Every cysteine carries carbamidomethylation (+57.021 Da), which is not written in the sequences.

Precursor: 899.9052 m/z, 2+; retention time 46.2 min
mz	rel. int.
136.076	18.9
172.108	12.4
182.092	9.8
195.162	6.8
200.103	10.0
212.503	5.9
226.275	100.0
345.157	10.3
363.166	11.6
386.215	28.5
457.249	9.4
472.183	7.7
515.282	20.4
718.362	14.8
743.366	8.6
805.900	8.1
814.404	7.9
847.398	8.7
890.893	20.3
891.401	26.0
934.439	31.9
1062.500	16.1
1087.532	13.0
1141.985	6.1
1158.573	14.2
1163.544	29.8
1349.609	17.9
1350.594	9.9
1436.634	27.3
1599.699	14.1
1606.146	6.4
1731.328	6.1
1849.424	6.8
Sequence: QAYSGETQSEGGFAPNR
Est. probability: 99%
Next best: none found
Chemical formula: C75H111N23O29
Calculated monoisotopic mass: 1797.7918 Da
Cleavages seen: 10 of 16
Protein match: Oxygen-evolving enhancer protein 2, chloroplastic (PSBP, P11471)
Protein's organism: Chlamydomonas reinhardtii
Residues the ladder does not order: Q1-A2, G5-E6, G11-F13, P15-R17
Labelled peaks: y3 (386.22) | y4 (457.25) | y7 (718.36) | y8 (847.40) | y9 (934.44) | y10 (1062.50) | y11 (1163.54) | y13 (1349.61) | y14 (1436.63) | y15 (1599.70) | b2 (200.10) | b3 (363.17) | b2-18 (182.09) | b3-18 (345.16) | a2 (172.11) | p-18^2+ (890.89) | Imm-Y (136.08) | p-18^2+ M+1 (891.40)

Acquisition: Species in the dataset: Synechocystis sp. PCC 6803 and Chlamydomonas reinhardtii. The sample: extract: co-immunoprecipitation eluate, in-gel trypsin digest. The peptides result from digestion with trypsin. The fragments were produced by HCD.